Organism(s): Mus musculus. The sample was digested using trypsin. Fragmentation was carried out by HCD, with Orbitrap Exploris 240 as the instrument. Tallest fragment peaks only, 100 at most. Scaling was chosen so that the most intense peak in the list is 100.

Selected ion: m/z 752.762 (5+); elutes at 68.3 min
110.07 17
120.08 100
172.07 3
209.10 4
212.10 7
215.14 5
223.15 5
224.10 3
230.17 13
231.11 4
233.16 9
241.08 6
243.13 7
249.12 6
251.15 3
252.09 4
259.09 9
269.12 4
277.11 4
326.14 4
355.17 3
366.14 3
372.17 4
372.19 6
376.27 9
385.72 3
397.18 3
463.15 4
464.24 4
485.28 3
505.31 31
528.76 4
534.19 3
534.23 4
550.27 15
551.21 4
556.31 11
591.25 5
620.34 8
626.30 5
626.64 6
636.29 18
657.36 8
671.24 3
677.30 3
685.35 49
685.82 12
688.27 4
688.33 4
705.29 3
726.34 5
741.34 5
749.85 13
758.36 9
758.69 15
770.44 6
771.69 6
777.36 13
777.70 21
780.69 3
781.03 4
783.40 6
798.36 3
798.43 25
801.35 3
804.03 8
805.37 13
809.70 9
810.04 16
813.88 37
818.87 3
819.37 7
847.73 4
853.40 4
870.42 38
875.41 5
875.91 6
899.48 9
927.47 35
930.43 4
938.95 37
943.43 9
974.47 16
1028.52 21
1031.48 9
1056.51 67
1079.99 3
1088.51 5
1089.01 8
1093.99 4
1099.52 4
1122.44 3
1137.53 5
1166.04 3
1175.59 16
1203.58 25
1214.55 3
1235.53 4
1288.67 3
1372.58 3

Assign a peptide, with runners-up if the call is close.
TNRLAELEEFINGPNNAHIQQVGDRC(+57.02)YDEK(+229.16)
Assignment confidence: 0.99
Next best: none

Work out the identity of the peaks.
imm H at 110.07; imm F at 120.08; internal NG at 172.07; internal AH at 209.10; internal PN at 212.10; internal EL-CO at 215.14; internal HI-CO at 223.15; whole tag at 230.17; internal EE-H2O at 241.08; internal EL at 243.13; internal EF-CO at 249.12; internal HI at 251.15; internal EE at 259.09; internal NGP at 269.12; internal EF at 277.11; internal PNN at 326.14; b(3)-NH3 at 355.17; internal ELE at 372.17; b(3) at 372.19; y(1) at 376.27; internal PNNA at 397.18; b(8)++ at 464.24; b(4) at 485.28; y(2) at 505.31; b(9)++ at 528.76; internal PNNAH at 534.23; y(6)++ at 550.27; b(5) at 556.31; y(3) at 620.34; y(13)+++ at 626.30; y(13)+++ isotope at 626.64; y(8)++ at 636.29; a(6) at 657.36; y(9)-NH3++ at 677.30; b(6) at 685.35; y(9)++ at 685.82; y(10)-NH3++ at 741.34; y(10)++ at 749.85; y(17)+++ at 758.36; y(17)+++ isotope at 758.69; a(7) at 770.44; y(18)+++ at 777.36; y(18)+++ isotope at 777.70; y(4) at 783.40; b(7) at 798.43; y(11)-NH3++ at 805.37; y(11)++ at 813.88; y(12)++ at 870.42; a(8) at 899.48; b(8) at 927.47; y(13)-NH3++ at 930.43; y(13)++ at 938.95; y(5) at 943.43; y(14)++ at 974.47; a(9) at 1028.52; y(15)++ at 1031.48; b(9) at 1056.51; y(16)-NH3++ at 1079.99; y(16)++ at 1088.51; y(16)++ isotope at 1089.01; y(6) at 1099.52; a(10) at 1175.59; b(10) at 1203.58; y(7) at 1214.55